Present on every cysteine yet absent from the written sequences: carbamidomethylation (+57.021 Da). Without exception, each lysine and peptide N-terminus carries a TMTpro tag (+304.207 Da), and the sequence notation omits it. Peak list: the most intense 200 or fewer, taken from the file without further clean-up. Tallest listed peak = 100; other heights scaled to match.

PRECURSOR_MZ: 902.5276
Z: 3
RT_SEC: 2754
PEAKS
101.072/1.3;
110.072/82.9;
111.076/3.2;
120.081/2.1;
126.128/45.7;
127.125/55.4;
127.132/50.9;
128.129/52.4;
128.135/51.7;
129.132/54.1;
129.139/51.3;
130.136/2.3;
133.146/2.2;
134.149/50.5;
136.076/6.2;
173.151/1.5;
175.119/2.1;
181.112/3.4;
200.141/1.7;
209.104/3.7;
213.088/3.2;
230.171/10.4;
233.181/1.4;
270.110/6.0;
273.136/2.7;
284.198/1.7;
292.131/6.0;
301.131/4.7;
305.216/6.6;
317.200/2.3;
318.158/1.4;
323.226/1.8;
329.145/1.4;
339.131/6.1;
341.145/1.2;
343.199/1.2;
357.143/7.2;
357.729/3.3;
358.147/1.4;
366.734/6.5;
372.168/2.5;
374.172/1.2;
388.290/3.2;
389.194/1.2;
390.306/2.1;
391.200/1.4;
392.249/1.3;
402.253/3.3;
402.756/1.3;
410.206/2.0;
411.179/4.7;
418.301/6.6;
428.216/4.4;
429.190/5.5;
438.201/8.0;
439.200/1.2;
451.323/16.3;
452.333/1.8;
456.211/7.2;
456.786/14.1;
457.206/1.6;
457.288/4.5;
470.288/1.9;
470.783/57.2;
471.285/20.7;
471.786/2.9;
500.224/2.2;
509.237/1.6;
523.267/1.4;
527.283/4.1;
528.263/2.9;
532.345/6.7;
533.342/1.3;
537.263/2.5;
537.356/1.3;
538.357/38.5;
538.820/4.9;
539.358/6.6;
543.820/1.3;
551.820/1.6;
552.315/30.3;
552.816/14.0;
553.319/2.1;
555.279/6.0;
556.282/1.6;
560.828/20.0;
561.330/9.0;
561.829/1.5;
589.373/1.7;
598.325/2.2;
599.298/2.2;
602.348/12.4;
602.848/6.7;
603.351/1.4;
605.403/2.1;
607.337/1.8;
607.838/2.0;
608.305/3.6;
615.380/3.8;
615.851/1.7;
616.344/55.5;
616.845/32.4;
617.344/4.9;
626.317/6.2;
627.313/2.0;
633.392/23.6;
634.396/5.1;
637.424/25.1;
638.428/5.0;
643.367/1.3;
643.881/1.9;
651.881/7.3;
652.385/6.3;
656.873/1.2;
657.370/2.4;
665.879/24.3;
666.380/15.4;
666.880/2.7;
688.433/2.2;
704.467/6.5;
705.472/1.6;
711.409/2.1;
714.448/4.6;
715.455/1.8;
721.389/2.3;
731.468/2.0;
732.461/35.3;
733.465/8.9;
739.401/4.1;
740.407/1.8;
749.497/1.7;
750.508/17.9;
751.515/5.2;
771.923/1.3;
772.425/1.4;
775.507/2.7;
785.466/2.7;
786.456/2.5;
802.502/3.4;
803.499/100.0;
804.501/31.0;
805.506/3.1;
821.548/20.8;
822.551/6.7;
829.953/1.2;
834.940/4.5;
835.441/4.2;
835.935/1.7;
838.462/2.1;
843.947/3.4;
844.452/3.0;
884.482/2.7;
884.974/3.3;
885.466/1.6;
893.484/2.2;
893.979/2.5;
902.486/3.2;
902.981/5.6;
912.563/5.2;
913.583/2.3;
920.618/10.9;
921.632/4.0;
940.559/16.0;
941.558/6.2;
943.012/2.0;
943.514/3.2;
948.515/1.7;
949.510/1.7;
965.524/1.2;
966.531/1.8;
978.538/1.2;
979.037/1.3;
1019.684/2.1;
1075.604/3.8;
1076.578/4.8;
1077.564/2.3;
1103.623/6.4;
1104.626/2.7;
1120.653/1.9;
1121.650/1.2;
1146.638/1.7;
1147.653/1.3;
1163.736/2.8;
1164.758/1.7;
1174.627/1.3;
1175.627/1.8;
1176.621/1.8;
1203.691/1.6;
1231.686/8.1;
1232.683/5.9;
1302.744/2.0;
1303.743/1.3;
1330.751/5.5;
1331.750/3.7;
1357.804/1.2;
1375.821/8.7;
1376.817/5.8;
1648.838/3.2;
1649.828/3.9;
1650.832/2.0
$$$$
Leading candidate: LNTVAHYQVPDGSVVALVSK [near certain, 99%]
Modifications: only the fixed ones; Chemical formula: C110[13C]14H203N27[15N]4O35; Theoretical neutral mass: 2704.5409 Da; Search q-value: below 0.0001; Protein: Plexin-A4 (Plxna4, Q80UG2); Organism: Mus musculus; Order not shown by the fragments: P10-D11, G12-S13
Marked peaks: y(1) (451.323), y(2) (538.357), y(3) (637.424), y(4) (750.508), y(5) (821.548), y(6) (920.618), y(7) (1019.684), y(9) (1163.736), y(11) (1375.821), b(1) (418.301), b(2) (532.345), b(3) (633.392), b(4) (732.461), b(5) (803.499), b(6) (940.559), b(6)++ (470.783), b(7) (1103.623), b(7)++ (552.315), b(8) (1231.686), b(8)++ (616.344), b(9) (1330.751), b(9)++ (665.879), b(11)++ (771.923), b(13)++ (843.947), b(14)++ (893.484), b(15)++ (943.012), b(16)++ (978.538), y(11)-H2O (1357.804), b(3)-H2O (615.380), b(4)-H2O (714.448), b(8)-H2O++ (607.337), b(9)-H2O++ (656.873), b(9)-NH3++ (657.370), b(13)-H2O++ (834.940), b(14)-H2O++ (884.482), b(14)-NH3++ (884.974), b(18)-H2O++ (1075.604), a(1) (390.306), a(3) (605.403), a(4) (704.467), a(5) (775.507), a(6) (912.563), a(8) (1203.691), int. AH (209.104), int. PD (213.088), int. PDG (270.110), int. HY-CO (273.136), int. VAL (284.198), int. YQ (292.131), int. HY (301.131), int. GSVV (343.199), int. PDGS (357.143), int. AHY (372.168), int. YQV (391.200), int. HYQ (429.190), int. PDGSV (456.211), int. AHYQ (500.224), int. HYQV (528.263), int. PDGSVV (555.279), imm. Q (101.072), imm. H (110.072), imm. Y (136.076), whole tag (305.216), reporter (126.128), reporter (127.125), reporter (127.132), reporter (128.129), reporter (128.135), reporter (129.132), reporter (129.139), reporter (130.136), reporter (133.146), reporter (134.149), imm. H isotope (111.076), int. PDGS isotope (358.147), b(6)++ isotope (471.285), b(6)++ 2nd isotope (471.786), y(2) isotope (539.358), b(7)++ isotope (552.816), b(7)++ 2nd isotope (553.319), int. PDGSVV isotope (556.282), b(8)-H2O++ isotope (607.838), b(8)++ isotope (616.845), b(8)++ 2nd isotope (617.344), b(3) isotope (634.396), y(3) isotope (638.428), b(9)++ isotope (666.380), b(9)++ 2nd isotope (666.880), a(4) isotope (705.472), b(4)-H2O isotope (715.455), b(4) isotope (733.465), y(4) isotope (751.515), b(11)++ isotope (772.425), b(5) isotope (804.501), b(5) 2nd isotope (805.506), y(5) isotope (822.551), b(13)-H2O++ isotope (835.441), b(13)++ isotope (844.452), b(14)++ isotope (893.979), b(6) isotope (941.558), b(15)++ isotope (943.514), b(16)++ isotope (979.037), b(7) isotope (1104.626), b(8) isotope (1232.683), b(9) isotope (1331.750), y(11) isotope (1376.817)

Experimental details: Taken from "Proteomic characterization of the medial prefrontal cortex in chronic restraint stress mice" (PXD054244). Derived from Mus musculus. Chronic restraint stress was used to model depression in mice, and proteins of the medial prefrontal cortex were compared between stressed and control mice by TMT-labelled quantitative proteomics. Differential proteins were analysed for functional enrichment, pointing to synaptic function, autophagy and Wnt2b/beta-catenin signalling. Conditions of this sample: material: medial prefrontal cortex. The proteins underwent trypsin digestion. The peptides were measured on Orbitrap Fusion Lumos.